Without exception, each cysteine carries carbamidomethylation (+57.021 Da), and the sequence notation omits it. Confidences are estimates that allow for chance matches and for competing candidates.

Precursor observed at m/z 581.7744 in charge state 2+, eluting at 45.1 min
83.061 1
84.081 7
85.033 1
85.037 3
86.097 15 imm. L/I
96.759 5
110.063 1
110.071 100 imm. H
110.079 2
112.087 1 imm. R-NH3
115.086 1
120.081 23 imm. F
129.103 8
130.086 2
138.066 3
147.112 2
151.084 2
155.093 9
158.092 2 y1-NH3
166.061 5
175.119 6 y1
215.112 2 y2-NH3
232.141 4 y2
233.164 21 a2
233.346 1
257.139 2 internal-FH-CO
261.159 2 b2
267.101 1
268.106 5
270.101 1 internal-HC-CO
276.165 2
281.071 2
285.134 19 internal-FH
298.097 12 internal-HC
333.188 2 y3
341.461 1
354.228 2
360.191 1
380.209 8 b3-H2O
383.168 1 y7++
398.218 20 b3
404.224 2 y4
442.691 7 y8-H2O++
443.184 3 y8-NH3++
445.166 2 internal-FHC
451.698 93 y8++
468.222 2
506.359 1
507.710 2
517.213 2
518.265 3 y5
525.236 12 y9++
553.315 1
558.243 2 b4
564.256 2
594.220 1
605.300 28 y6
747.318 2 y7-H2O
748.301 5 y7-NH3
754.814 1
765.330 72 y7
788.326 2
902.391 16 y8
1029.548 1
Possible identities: {"LFHCSNATGR": "very high, 99%"}
Modified residues: only the fixed ones; Elemental formula: C48H75N17O15S; Monoisotopic mass: 1161.5349 Da; Precursor error: -0.6 ppm; Explained intensity: 85%; Backbone bonds with an ion: 9 of 9; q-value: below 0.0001; Protein match: HP domain-containing protein (TRIADDRAFT_54421, B3RRZ6); Measured neutral mass: 1161.534 Da; Order taken from the database: none

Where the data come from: Material from Trichoplax sp. H2 was analysed. Sample conditions: material: whole animals. Enzymatic digestion was performed using trypsin. Instrument: Q Exactive; fragmentation: HCD.